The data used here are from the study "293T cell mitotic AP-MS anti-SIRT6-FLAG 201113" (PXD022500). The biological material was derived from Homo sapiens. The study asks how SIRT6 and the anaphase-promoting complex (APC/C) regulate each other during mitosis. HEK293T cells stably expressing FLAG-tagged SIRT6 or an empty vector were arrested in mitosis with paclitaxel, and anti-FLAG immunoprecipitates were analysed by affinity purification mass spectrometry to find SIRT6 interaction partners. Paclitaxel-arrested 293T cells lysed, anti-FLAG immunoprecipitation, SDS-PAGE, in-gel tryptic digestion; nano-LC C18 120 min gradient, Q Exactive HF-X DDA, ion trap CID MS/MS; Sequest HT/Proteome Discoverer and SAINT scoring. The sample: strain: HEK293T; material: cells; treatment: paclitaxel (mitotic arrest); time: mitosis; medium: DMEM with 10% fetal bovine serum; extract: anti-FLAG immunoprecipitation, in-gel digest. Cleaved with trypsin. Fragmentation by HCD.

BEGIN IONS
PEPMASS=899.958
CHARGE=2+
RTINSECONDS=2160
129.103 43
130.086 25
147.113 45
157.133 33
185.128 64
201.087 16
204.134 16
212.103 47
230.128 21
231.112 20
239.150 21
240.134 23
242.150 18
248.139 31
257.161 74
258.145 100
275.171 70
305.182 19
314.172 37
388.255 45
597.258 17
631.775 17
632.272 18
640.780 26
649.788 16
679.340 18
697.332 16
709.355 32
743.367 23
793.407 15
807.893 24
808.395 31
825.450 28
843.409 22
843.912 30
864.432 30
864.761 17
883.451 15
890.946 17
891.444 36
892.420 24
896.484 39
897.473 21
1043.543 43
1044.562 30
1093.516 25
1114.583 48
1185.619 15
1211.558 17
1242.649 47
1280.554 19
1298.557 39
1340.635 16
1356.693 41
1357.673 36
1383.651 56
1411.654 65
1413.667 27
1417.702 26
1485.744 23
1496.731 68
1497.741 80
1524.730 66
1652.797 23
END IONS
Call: none found